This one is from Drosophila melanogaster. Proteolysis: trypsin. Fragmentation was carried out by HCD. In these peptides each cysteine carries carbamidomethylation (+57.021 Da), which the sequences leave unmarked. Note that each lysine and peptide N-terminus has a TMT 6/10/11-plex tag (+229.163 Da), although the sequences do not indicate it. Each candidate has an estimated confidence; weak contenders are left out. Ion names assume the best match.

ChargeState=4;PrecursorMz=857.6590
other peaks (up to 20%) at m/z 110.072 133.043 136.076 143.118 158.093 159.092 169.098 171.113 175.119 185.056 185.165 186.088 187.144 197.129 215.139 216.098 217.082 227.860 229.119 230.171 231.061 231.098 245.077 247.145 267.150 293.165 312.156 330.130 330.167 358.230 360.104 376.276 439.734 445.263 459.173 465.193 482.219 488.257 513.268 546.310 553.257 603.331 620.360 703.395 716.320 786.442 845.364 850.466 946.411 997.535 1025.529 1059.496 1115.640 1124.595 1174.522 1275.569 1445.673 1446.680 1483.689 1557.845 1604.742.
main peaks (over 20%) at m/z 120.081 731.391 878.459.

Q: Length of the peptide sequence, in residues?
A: A total of 28 residues.

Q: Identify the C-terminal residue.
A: Arginine (R)

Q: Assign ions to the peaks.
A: 175.119: y1 +R, 482.219: y3 +CF, 553.257: y4 +A, 716.320: y5 +Y, 845.364: y6 +E, 946.411: y7 +T, 1059.496: y8 +L, 1174.522: y9 +D, 1275.569: y10 +T, 1445.673: y12 +GI, 358.230: b1 +Q, 445.263: b2 +S, 546.310: b3 +T, 603.331: b4 +G, 731.391: b5 +Q, 878.459: b6 +F, 1025.529: b7 +F, 1124.595: b8 +V, 1483.689: b11 +DDE, 158.093: y1-17, 465.193: y3-17, 703.395: a5, 850.466: a6, 997.535: a7, 143.118: internal GI-28, 171.113: internal GI, 186.088: internal GQ, 187.144: internal IT-28, 197.129: internal IT-18, 215.139: internal IT, 216.098: internal SAG, 217.082: internal ES, 229.119: internal EV, 231.061: internal DD, 231.098: internal TE, 245.077: internal DE, 247.145: internal FV, 312.156: internal LES-18, 330.130: internal VDD, 330.167: internal LES, 360.104: internal DDE, 459.173: internal VDDE, 120.081: immonium F, 133.043: immonium C(cam), 136.076: immonium Y, 230.171: intact tag, 1446.680: y12 isotope

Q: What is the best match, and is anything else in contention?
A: QSTGQFFVDDEVLESAGITDLTEYACFR, 99%

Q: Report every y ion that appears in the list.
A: y1, y3, y4, y5, y6, y7, y8, y9, y10 and y12.

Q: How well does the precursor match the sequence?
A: The deviation from the calculated m/z of 857.6605 is -1.7 ppm.

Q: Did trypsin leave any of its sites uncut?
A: None.

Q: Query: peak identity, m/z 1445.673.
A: That's y12 at m/z 1445.673, in other words the last 12 residues (GITDLTEYACFR), charge 1+.